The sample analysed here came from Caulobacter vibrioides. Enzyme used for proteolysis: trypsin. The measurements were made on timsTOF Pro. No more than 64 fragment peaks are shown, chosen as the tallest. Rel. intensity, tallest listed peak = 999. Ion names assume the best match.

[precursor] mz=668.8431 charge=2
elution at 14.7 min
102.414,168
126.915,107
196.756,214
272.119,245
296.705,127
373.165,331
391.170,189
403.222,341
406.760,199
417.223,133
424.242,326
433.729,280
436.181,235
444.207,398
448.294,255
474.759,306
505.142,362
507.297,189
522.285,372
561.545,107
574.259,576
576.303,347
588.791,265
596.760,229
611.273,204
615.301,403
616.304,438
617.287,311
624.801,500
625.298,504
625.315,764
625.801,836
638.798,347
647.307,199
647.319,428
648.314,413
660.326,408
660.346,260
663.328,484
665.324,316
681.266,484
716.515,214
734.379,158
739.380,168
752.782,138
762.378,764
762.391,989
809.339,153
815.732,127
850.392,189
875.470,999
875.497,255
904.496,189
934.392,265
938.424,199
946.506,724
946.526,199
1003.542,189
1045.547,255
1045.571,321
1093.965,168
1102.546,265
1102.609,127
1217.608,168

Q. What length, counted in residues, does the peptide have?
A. 13 amino acid residues.

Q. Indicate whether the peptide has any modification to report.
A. No modifications to list.

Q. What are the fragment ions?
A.
663.328: b6
762.391: b7 +V
875.470: b8 +L
946.506: b9 +A
1045.571: b10 +V
1102.609: b11 +G
1217.608: b12 +D
373.165: y4-H2O
444.207: y5-H2O
660.326: precursor-NH3 2+

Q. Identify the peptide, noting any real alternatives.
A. {"VNHPSQVLAVGDT": "99%"}

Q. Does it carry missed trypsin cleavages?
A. None present.